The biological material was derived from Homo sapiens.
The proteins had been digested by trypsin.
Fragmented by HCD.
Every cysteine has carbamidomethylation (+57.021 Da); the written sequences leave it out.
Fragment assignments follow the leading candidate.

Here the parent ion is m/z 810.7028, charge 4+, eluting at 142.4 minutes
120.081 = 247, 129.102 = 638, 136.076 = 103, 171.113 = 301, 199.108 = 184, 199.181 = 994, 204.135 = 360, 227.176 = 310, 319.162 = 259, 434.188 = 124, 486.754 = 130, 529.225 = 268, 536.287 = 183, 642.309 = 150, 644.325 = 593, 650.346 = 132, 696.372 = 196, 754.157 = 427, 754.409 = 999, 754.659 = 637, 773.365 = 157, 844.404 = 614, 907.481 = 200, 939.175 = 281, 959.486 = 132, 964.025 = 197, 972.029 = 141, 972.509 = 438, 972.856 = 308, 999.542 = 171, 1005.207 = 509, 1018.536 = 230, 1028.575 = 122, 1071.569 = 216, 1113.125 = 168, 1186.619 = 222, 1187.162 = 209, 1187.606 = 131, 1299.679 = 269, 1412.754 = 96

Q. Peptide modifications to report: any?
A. None to report.

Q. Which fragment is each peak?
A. y28++++ isotope (754.409), a2+ (199.181), y1-H2O+ (129.102), y28++++ 2nd isotope (754.659), y8+ (844.404), y6+ (644.325), y28+++ (1005.207), y28++++ (754.157), y2+ (204.135), b2+ (227.176), y27+++ (972.856), GL internal (171.113), y26+++ (939.175), y12+ (1299.679), PTNTD internal (529.225), y3+ (319.162), immonium F (120.081), y10+ (1071.569), y17++ (907.481), y18++ (964.025), PT internal (199.108), y10++ (536.287), y21++ (1113.125), y7+ (773.365), PTNTDI internal (642.309), y12++ (650.346), y9++ (486.754), y4+ (434.188), y13+ (1412.754)

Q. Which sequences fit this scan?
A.
1. LLPTNTDIFGLKISNSLILDVKAEPIDDGK (firm)